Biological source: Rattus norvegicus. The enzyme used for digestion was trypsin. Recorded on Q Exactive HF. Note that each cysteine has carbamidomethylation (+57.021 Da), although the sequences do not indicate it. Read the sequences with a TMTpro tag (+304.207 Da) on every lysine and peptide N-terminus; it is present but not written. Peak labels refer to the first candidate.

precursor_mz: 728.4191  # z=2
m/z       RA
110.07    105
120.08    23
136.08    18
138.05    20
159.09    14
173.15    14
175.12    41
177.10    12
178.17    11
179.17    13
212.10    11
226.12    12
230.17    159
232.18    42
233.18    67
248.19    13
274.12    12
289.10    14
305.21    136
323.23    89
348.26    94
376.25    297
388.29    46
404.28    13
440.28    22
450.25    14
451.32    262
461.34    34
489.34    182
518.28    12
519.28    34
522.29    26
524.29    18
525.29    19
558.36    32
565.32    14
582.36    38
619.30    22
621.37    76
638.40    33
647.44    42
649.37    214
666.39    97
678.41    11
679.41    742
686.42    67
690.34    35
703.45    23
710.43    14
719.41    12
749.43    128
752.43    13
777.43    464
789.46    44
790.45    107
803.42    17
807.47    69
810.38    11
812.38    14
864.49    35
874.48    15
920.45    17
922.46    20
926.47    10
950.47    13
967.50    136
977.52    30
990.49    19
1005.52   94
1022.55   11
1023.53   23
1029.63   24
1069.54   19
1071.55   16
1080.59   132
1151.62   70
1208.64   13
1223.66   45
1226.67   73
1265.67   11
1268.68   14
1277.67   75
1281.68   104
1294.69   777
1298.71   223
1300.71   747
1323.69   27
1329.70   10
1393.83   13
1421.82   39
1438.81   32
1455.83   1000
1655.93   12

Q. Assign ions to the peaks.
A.
- 451.32: y1 +K
- 582.36: y2 +M
- 679.41: y3 +P
- 807.47: y4 +Q
- 967.50: y5 +C
- 1080.59: y6 +L
- 376.25: b1 +A
- 489.34: b2 +L
- 649.37: b3 +C
- 777.43: b4 +Q
- 874.48: b5 +P
- 1005.52: b6 +M
- 789.46: y4-H2O
- 790.45: y4-NH3
- 950.47: y5-NH3
- 348.26: a1
- 461.34: a2
- 621.37: a3
- 749.43: a4
- 977.52: a6
- 719.41: parent-H2O^2+
- 1455.83: parent
- 305.21: tag ion

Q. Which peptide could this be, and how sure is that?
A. ALCQPMK
Chance of being right: 99%

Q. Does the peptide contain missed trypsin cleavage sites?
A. No site was missed.

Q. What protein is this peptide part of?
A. Spectrin beta chain, non-erythrocytic 2 (Sptbn2, Q9QWN8), residues 1472 to 1478.

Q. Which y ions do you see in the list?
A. y1, y2, y3, y4, y5 and y6.